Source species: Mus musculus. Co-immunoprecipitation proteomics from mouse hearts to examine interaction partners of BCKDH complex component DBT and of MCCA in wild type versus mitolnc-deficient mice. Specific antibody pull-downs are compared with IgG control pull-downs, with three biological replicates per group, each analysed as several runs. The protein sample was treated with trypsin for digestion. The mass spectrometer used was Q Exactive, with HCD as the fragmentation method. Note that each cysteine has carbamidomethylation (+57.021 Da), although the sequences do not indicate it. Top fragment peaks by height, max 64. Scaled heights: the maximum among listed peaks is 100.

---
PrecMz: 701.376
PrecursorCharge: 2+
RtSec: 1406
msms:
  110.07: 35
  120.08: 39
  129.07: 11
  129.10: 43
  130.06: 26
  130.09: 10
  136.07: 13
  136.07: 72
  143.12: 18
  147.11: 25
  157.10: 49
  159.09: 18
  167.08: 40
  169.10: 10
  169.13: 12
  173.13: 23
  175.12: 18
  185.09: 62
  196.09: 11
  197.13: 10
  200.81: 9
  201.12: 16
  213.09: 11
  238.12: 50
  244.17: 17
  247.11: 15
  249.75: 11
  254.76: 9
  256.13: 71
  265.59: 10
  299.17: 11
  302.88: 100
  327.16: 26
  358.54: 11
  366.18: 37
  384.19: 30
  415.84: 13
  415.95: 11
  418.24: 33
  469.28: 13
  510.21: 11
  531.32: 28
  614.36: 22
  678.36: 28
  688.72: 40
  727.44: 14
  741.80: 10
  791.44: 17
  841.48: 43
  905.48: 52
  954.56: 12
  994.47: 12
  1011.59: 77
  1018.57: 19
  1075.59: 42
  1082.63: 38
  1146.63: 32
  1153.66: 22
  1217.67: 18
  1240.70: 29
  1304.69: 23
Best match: PSAAGINLM[Oxidation]IGSVR
Chance of being right: 0.99
Competing matches: n/a
Mods: oxidation on M9
Calculated monoisotopic mass: 1400.7446 Da
Explained intensity: 58%
Protein match: ATP-dependent RNA helicase A (Dhx9, O70133)
Location: 1142-1155
Residues the ladder does not order: G11-V13
Assignments:
* 175.12 = y1
* 418.24 = y4
* 531.32 = y5
* 678.36 = y6
* 791.44 = y7
* 905.48 = y8
* 1018.57 = y9
* 1075.59 = y10
* 1146.63 = y11
* 1217.67 = y12
* 1304.69 = y13
* 185.09 = b2
* 256.13 = b3
* 327.16 = b4
* 384.19 = b5
* 614.36 = y6-CH4SO
* 727.44 = y7-CH4SO
* 841.48 = y8-CH4SO
* 954.56 = y9-CH4SO
* 1011.59 = y10-CH4SO
* 1082.63 = y11-CH4SO
* 1153.66 = y12-CH4SO
* 1240.70 = y13-CH4SO
* 167.08 = b2-H2O
* 238.12 = b3-H2O
* 366.18 = b5-H2O
* 157.10 = a2
* 299.17 = a4
* 129.07 = internal AG